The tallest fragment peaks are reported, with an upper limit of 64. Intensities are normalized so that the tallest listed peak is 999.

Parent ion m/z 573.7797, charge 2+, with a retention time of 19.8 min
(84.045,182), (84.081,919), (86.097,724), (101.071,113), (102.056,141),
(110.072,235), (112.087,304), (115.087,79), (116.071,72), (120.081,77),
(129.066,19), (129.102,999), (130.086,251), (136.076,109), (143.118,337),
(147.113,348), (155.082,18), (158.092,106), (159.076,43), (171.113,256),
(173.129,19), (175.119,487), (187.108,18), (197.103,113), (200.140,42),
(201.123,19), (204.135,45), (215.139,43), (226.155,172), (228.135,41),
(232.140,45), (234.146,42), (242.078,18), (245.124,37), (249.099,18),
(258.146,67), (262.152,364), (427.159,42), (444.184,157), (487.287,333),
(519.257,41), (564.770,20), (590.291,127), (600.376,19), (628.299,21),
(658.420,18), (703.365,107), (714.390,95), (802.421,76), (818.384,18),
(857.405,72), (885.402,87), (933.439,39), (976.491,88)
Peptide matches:
#1 GRDDLAAGESR	99%
Mods: none | Molecular formula: C44H75N17O19 | Explained intensity: 38% | Bonds covered: 7 of 10 | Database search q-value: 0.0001 | Order not fixed by the main ion series: G1-R2, A7-E9
Interpreted peaks: 84.05 -> E-H2O immonium; 86.10 -> L/I immonium; 102.06 -> E immonium; 112.09 -> R-NH3 immonium; 158.09 -> y1-NH3; 175.12 -> y1; 197.10 -> b2-NH3; 245.12 -> y2-NH3; 262.15 -> y2; 427.16 -> b4-NH3; 444.18 -> b4; 519.26 -> y5; 564.77 -> parent-H2O(2+); 590.29 -> y6; 628.30 -> b6; 703.37 -> y7; 818.38 -> y8; 885.40 -> b9; 933.44 -> y9

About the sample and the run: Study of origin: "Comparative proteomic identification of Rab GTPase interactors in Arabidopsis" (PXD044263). The origin of the sample is Arabidopsis thaliana. Sample details: strain: Col-0; material: roots; treatment: naphthyl acetic acid; dose: 5 µM; time: 3 days after treatment (17 days growth); medium: 0.3x Murashige and Skoog, 1% sucrose, liquid; extract: anti-GFP co-immunoprecipitation of crosslinked microsomes. The digestion used trypsin. The data come from Q Exactive.